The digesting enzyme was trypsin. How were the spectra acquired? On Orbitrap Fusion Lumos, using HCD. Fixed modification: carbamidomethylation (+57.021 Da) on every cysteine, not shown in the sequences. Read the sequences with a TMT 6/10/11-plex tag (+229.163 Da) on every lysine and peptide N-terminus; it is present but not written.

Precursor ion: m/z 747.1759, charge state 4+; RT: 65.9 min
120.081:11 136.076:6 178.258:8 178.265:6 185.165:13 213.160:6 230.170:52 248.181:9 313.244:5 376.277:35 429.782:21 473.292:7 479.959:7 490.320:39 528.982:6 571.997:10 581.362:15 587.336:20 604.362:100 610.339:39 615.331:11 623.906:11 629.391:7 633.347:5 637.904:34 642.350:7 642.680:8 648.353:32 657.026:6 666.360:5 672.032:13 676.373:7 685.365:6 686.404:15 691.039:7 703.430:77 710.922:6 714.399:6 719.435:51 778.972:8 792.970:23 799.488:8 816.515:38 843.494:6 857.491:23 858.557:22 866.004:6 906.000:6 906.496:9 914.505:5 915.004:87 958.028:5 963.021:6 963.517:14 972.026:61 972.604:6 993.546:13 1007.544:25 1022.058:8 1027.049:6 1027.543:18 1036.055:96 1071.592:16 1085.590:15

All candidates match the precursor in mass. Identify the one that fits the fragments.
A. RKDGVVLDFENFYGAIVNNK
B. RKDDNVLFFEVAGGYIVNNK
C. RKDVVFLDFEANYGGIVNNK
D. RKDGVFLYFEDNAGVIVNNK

D

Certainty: confident, 98%
Ions assigned: 120.08 immonium F | 136.08 immonium Y | 185.17 internal-VI-CO | 213.16 internal-VI | 230.17 tag ion | 376.28 y1 | 429.78 b3^2 | 473.29 y2-NH3 | 479.96 b8^3 | 490.32 y2 | 528.98 b9^3 | 572.00 b10^3 | 581.36 b6^2 | 587.34 y3-NH3 | 604.36 y3 | 610.34 b11^3 | 629.39 b7-NH3^2 | 637.90 b7^2 | 648.35 b12^3 | 672.03 b13^3 | 686.40 y4-NH3 | 691.04 b14^3 | 703.43 y4 | 710.92 b8-NH3^2 | 719.44 b8^2 | 792.97 b9^2 | 799.49 y5-NH3 | 816.52 y5 | 857.49 b10^2 | 858.56 b3 | 906.00 b11-H2O^2 | 906.50 b11-NH3^2 | 915.00 b11^2 | 963.02 b12-H2O^2 | 963.52 b12-NH3^2 | 972.03 b12^2 | 972.60 y7 | 1007.54 b13^2 | 1027.05 b14-H2O^2 | 1027.54 b14-NH3^2 | 1036.06 b14^2 | 1085.59 b15^2